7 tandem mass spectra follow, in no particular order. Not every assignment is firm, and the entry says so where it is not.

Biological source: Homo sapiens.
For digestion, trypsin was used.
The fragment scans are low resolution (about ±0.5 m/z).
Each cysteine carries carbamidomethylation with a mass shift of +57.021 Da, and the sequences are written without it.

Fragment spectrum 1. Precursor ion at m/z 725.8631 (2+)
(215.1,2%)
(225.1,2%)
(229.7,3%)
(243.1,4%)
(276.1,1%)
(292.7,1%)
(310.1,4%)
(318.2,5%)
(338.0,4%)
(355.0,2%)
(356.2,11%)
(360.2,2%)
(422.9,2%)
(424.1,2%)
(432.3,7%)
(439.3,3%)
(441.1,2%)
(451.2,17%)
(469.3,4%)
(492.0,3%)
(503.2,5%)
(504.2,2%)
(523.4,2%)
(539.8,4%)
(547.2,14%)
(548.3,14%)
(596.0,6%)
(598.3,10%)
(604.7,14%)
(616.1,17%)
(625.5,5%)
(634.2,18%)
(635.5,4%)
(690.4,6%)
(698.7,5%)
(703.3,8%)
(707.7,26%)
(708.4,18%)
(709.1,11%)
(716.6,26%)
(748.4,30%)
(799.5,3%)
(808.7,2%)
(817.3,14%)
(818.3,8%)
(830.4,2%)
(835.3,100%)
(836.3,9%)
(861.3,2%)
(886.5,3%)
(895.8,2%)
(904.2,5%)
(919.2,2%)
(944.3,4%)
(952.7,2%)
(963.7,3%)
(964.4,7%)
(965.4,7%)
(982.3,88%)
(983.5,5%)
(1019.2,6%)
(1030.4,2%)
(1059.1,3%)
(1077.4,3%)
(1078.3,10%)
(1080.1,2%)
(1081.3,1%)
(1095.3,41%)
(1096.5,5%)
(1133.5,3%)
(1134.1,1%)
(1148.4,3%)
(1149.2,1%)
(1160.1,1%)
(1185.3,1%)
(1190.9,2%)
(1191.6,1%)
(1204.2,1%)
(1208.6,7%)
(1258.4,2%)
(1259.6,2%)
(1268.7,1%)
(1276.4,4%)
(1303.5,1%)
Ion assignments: 318.2 y2 +E[+14.0157]R, 432.3 y3 +N, 547.2 y4 +D, 634.2 y5 +S, 748.4 y6 +N, 835.3 y7 +S, 982.3 y8 +F, 1095.3 y9 +L, 1208.6 y10 +I, 604.7 y10++, 243.1 b2 +EL, 356.2 b3 +I, 469.3 b4 +L, 703.3 b6 +FS, 817.3 b7 +N, 1133.5 b10 +SDN, 1276.4 b11 +E[+14.0157], 964.4 y8-H2O, 1077.4 y9-H2O, 451.2 b4-H2O, 598.3 b5-H2O, 799.5 b7-H2O, 886.5 b8-H2O, 215.1 a2, 616.1 b5 or y5-H2O, 716.6 parent-H2O++, 818.3 b7 isotope, 836.3 y7 isotope, 983.5 y8 isotope, 1096.5 y9 isotope
Plausible peptides:
  ELILFSNSDNE[+14.0157]R	90%

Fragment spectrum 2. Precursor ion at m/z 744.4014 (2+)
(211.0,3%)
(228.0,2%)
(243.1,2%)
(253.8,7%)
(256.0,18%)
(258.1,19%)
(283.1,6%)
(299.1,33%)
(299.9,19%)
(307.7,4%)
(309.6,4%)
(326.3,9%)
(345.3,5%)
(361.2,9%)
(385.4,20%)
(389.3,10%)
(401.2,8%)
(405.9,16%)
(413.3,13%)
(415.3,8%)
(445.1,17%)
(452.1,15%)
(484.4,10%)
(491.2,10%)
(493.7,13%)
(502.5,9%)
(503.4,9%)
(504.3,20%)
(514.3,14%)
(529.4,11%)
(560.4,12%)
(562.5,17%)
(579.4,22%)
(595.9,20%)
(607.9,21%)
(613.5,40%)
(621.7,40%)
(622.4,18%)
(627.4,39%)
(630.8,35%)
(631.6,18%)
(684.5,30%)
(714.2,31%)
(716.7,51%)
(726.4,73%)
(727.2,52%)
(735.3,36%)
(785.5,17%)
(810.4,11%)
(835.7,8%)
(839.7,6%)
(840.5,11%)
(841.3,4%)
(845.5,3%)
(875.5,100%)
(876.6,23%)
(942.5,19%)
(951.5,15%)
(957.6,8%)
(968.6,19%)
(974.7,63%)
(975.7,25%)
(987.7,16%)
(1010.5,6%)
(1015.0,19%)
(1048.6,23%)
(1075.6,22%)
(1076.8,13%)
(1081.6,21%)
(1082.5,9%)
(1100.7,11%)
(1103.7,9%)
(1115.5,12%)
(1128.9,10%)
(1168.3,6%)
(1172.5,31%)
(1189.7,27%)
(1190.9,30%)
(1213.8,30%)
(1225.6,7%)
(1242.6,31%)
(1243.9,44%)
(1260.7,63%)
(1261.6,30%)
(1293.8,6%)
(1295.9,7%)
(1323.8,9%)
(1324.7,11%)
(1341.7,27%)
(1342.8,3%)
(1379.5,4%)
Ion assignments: 389.3 y3 +LEK, 502.5 y4 +I, 875.5 y7 +TE[+14.0157]E, 974.7 y8 +V, 1075.6 y9 +T, 1189.7 y10 +N, 1260.7 y11 +A, 630.8 y11++, 228.0 b2 +NL, 299.1 b3 +A, 413.3 b4 +N, 514.3 b5 +T, 613.5 b6 +V, 714.2 b7 +T, 1341.7 b12, 258.1 y2-H2O, 484.4 y4-H2O, 957.6 y8-NH3, 211.0 b2-NH3, 840.5 b8-NH3, 968.6 b9-H2O, 1081.6 b10-H2O, 1323.8 b12-H2O, 1324.7 b12-NH3, 735.3 parent-H2O++, 876.6 y7 isotope, 975.7 y8 isotope, 1076.8 y9 isotope, 1082.5 b10-H2O isotope, 1261.6 y11 isotope, 1342.8 b12 isotope
Plausible peptides:
  NLANTVTE[+14.0157]EILEK	90%

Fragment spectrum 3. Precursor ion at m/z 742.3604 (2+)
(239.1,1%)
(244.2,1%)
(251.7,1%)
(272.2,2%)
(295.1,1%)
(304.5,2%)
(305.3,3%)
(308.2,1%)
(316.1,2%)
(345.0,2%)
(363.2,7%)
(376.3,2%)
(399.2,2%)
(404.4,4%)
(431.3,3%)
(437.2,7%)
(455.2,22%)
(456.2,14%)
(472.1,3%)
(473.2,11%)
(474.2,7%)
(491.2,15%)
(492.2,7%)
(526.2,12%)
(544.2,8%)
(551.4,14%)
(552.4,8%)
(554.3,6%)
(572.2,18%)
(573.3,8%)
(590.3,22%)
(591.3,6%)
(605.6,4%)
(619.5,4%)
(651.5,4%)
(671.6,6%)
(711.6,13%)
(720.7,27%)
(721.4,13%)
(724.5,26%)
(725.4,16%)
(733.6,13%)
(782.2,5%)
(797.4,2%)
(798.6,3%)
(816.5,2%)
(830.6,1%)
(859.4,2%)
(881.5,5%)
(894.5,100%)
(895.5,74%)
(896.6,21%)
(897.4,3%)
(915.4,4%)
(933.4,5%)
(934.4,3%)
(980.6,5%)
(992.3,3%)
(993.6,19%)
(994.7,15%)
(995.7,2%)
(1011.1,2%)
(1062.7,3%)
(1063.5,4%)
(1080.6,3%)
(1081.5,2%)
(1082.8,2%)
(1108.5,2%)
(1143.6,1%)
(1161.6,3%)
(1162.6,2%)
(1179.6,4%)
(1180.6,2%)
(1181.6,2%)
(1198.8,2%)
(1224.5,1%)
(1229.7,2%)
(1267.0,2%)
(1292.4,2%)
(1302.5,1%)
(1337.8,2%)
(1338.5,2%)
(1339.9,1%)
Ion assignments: 305.3 y3 +GTK, 404.4 y4 +V, 551.4 y5 +F, 399.2 y7++ +FV, 894.5 y8 +P, 993.6 y9 +V, 491.2 b4, 590.3 b5 +V, 933.4 b8 +PFV, 1080.6 b9 +F, 473.2 b4-H2O, 572.2 b5-H2O, 816.5 b7-H2O, 915.4 b8-H2O, 1062.7 b9-H2O, 1161.6 b10-H2O, 733.6 parent-H2O++, 492.2 b4 isotope, 573.3 b5-H2O isotope, 591.3 b5 isotope, 895.5 y8 isotope, 934.4 b8 isotope, 994.7 y9 isotope, 1081.5 b9 isotope, 1162.6 b10-H2O isotope
Plausible peptides:
  [+42.0106]-EDGM[+15.9949]VPFVFVGTK	75%
  other	25%

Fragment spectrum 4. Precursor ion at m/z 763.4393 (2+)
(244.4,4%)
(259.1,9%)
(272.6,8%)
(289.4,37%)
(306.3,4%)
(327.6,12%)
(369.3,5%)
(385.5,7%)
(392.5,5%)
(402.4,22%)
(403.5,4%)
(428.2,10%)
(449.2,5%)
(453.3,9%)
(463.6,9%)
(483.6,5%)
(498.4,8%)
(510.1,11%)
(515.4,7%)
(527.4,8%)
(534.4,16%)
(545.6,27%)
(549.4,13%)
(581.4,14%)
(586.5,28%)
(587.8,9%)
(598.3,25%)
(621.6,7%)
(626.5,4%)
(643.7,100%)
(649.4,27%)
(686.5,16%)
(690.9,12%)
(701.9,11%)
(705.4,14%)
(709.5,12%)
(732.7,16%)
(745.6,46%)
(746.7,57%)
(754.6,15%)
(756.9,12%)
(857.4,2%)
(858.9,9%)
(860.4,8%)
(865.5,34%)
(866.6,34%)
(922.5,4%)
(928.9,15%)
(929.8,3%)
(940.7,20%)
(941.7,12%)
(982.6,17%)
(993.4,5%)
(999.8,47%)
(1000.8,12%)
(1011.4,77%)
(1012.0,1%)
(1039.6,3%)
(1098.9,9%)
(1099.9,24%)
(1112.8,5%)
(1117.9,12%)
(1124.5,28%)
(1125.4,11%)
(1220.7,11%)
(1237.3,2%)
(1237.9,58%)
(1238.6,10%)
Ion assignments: 289.4 y2 +NR, 402.4 y3 +L, 515.4 y4 +I, 586.5 y5 +A, 643.7 y6 +G, 928.9 y9 +ATL, 999.8 y10 +A, 1098.9 y11 +V, 428.2 b4, 527.4 b5 +V, 598.3 b6 +A, 940.7 b10, 1237.9 b13 +AIL, 385.5 y3-NH3, 498.4 y4-NH3, 626.5 y6-NH3, 982.6 y10-NH3, 581.4 b6-NH3, 865.5 b9-H2O, 866.6 b9-NH3, 922.5 b10-H2O, 754.6 parent-H2O++, 403.5 y3 isotope, 929.8 y9 isotope, 941.7 b10 isotope, 1000.8 y10 isotope
Plausible peptides:
  [+42.0106]-SANLVAATLGAILNR	85%
  other	15%

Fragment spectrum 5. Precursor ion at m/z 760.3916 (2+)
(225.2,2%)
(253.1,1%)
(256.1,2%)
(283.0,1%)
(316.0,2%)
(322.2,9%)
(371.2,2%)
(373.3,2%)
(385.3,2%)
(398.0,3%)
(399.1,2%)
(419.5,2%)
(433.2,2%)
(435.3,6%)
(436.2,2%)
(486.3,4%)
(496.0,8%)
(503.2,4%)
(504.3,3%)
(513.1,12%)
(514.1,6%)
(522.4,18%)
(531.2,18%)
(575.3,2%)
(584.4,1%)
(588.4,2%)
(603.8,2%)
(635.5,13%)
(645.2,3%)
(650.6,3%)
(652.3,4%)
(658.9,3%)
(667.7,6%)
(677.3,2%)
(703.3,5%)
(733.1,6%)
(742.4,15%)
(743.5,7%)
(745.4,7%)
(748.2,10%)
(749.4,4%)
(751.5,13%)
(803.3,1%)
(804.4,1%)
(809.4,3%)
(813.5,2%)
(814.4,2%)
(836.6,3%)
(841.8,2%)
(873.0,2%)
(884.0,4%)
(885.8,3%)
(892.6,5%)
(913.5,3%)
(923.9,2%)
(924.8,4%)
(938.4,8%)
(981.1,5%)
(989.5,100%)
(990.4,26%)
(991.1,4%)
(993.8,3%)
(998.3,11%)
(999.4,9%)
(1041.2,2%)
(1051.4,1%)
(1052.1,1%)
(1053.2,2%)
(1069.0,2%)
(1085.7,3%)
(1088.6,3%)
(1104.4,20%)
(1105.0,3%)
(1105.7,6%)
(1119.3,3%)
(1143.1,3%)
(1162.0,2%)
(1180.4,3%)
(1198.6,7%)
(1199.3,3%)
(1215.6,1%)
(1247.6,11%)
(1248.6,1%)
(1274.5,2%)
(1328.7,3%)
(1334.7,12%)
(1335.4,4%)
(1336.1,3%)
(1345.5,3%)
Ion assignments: 322.2 y2 +FR, 435.3 y3 +L, 522.4 y4 +S, 635.5 y5 +L, 748.2 y6 +L, 892.6 y8 +GS, 989.5 y9 +P, 1104.4 y10 +D, 1247.6 y11 +E[+14.0157], 1334.7 y12 +S, 531.2 b5, 998.3 b10, 1085.7 b11 +S, 1198.6 b12 +L, 1345.5 b13 +F, 398.0 b4-H2O, 513.1 b5-H2O, 1328.7 b13-NH3, 503.2 a5, 751.5 parent-H2O++, 436.2 y3 isotope, 749.4 y6 isotope, 990.4 y9 isotope, 1248.6 y11 isotope
Plausible peptides:
  GQSE[+14.0157]DPGSLLSLFR	90%

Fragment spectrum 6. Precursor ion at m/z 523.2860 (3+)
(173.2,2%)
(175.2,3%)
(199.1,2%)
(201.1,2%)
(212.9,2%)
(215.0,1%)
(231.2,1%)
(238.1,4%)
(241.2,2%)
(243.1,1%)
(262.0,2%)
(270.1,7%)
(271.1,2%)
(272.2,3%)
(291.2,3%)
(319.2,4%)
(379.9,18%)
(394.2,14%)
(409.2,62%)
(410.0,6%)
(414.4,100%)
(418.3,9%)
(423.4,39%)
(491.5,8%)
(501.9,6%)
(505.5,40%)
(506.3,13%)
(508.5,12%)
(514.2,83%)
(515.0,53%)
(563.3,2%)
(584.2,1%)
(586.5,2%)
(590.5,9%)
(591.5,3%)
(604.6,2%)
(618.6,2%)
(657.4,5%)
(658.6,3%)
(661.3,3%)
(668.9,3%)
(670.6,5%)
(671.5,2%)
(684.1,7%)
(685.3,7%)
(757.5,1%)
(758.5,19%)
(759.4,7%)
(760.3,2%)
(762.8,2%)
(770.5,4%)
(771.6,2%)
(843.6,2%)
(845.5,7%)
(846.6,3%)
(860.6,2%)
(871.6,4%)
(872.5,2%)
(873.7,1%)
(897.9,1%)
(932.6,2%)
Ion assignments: 175.2 y1 +R, 514.2 y10++, 770.5 b7, 414.4 b8++ +G, 491.5 b10++ +PG, 771.6 b7 isotope
Plausible peptides:
  TPDRATQGPGLAARR via the M+1 peak	30%
  other	70%

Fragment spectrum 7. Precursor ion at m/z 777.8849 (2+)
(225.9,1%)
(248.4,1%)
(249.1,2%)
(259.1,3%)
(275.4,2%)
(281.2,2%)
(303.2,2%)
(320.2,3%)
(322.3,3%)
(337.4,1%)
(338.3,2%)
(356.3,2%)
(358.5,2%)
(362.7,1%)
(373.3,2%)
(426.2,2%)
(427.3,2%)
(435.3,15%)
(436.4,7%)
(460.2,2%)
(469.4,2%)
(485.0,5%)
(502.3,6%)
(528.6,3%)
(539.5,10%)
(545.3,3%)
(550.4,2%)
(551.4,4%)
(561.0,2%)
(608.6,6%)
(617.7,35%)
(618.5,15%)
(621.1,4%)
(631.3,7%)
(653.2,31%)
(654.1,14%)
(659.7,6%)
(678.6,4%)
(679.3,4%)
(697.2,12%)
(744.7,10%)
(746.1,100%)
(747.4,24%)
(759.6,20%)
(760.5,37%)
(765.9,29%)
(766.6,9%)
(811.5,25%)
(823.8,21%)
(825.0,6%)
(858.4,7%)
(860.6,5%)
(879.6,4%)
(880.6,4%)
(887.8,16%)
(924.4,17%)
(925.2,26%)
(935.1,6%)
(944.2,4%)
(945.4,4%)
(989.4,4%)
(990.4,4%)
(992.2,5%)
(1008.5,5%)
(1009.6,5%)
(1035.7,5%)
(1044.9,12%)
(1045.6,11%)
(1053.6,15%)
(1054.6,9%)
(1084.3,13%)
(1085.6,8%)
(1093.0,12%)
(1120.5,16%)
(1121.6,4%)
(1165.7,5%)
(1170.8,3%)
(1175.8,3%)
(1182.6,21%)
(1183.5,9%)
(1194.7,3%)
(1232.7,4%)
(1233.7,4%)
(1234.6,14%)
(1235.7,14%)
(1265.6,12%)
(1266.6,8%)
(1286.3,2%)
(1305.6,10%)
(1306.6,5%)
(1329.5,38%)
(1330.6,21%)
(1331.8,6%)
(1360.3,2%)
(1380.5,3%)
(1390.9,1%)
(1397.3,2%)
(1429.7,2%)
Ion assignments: 322.3 y2 +FR, 435.3 y3 +L, 550.4 y4 +D, 811.5 y6 +NM[+15.9949], 924.4 y7 +L, 1053.6 y8 +E, 1182.6 y9 +E, 1329.5 y10 +F, 373.3 b3 +[+26.0157]-AKF, 502.3 b4 +E, 631.3 b5 +E, 858.4 b7 +LN, 1120.5 b9 +M[+15.9949]D, 1233.7 b10 +L, 617.7 b10++, 1380.5 b11 +F, 679.3 y5-H2O, 356.3 b3-NH3, 1054.6 y8 isotope, 1121.6 b9 isotope, 1183.5 y9 isotope, 1330.6 y10 isotope
Plausible peptides:
  [+26.0157]-AKFEELNM[+15.9949]DLFR	90%